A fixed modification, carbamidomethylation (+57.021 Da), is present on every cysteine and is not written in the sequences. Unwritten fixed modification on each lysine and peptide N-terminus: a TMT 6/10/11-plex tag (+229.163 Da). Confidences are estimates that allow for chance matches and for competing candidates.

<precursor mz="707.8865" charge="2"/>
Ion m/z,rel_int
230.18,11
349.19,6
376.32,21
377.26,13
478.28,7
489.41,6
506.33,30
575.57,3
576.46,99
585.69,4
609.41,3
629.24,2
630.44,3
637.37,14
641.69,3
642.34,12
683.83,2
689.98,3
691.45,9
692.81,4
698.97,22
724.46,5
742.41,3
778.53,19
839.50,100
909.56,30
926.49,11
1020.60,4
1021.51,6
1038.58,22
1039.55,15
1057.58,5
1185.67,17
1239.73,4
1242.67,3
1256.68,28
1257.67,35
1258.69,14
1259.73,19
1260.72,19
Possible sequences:
1. FEMSDSLK: 99%
Error: +0.4 ppm; Backbone bonds with an ion: 7 of 7; Source protein: Bromodomain-containing protein 8 (BRD8, Q9H0E9); Location: 605-612; Species: Homo sapiens; Residues whose order the peaks leave open: none
Ions assigned: a1 = 349.19 | y1 = 376.32 | b1 = 377.26 | a2 = 478.28 | y2 = 489.41 | b2 = 506.33 | y3 = 576.46 | a3 = 609.41 | b3 = 637.37 | y4 = 691.45 | parent-H2O++ = 698.97 | b4 = 724.46 | y5 = 778.53 | b5 = 839.50 | y6 = 909.56 | b6 = 926.49 | y7-H2O = 1020.60 | y7 = 1038.58 | b7 = 1039.55

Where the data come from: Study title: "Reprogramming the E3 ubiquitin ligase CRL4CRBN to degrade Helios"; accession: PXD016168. The material is from Homo sapiens. Protease: trypsin. Fragmentation: CID; instrument: Orbitrap Fusion Lumos. Fragment m/z values are accurate only to about 0.5.